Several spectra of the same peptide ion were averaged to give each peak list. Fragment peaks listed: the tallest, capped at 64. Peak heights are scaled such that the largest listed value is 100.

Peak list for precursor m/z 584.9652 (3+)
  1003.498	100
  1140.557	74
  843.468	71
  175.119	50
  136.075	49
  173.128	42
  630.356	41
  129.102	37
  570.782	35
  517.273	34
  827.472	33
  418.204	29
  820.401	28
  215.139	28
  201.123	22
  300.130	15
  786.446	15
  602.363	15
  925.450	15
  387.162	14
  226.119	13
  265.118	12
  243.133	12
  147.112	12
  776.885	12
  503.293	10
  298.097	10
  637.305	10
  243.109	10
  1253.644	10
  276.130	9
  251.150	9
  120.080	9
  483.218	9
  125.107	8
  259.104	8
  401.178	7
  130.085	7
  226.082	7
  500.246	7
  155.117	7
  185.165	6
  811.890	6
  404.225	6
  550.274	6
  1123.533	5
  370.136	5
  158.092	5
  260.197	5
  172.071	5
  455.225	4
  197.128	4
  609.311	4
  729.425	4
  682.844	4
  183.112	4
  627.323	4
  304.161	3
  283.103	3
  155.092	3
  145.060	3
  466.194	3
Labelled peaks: 175.119 (y1), 304.161 (y2), 418.204 (y3), 517.273 (y4), 630.356 (y5), 729.425 (y6), 786.446 (y7), 843.468 (y8), 1003.498 (y9), 1140.557 (y10), 570.782 (y10^2), 1253.644 (y11), 627.323 (y11^2), 776.885 (y14^2), 820.401 (y15^2), 201.123 (b2), 500.246 (b5), 1123.533 (b11), 158.092 (y1-NH3), 401.178 (y3-NH3), 682.844 (y12-NH3^2), 811.890 (y15-NH3^2), 183.112 (b2-H2O), 483.218 (b5-NH3), 173.128 (a2), 145.060 (internal-SG), 172.071 (internal-GN), 243.109 (internal-NQ), 251.150 (internal-LH), 259.104 (internal-SGN), 298.097 (internal-HC[Carbamidomethyl]), 300.130 (internal-GNQ), 387.162 (internal-SGNQ)
Candidates, best first:
#1 LSGNQLHC[Carbamidomethyl]GGVLVNER (very strong, 99%)
PTMs: carbamidomethylation on C8
Monoisotopic mass: 1751.8737 Da
Bond coverage: 13 of 15
Residues whose order the peaks leave open: G3-Q5

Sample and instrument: Sampled organism(s): Homo sapiens. Fragmentation | HCD.